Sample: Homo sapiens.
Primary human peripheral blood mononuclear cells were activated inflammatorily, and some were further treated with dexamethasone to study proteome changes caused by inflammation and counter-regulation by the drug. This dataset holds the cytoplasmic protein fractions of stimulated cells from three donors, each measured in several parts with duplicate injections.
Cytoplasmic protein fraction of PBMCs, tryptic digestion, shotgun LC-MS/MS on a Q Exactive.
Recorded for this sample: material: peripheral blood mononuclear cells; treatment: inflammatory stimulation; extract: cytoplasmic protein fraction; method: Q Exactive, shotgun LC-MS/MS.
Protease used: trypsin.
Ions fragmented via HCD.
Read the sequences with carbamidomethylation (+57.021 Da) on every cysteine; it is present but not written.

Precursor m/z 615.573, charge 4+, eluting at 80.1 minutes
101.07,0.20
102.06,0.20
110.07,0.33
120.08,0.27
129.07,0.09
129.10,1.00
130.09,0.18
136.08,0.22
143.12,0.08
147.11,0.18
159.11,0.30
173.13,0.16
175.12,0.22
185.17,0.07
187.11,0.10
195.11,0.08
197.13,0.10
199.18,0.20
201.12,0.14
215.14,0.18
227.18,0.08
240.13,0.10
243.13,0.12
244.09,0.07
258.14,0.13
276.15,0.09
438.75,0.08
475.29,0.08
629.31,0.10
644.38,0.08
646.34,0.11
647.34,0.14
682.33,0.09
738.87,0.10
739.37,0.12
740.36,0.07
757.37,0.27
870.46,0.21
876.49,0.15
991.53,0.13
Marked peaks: y1+ 147.11, y2+ 276.15, y4+ 475.29, y7+ 876.49, y7++ 438.75, y8+ 991.53, y11++ 682.33, y12++ 738.87, b5+ 629.31, b6+ 757.37, b7+ 870.46, y1-H2O+ 129.10, y1-NH3+ 130.09, y2-H2O+ 258.14, imm(Q) 101.07, imm(E) 102.06, y12++ iso1 739.37
Possible identities:
1) KLEEEQIILEDQN(+0.98)CKLAKEK - secure, 98%
Formula: C105H179N27O38S; Intensity explained: 50%; Backbone bonds with an ion: 10 of 19; Organism: Homo sapiens; Neutral mass: 2458.263 Da; Order taken from the database: K1-E5, E10-Q12, C14-L16, A17-K18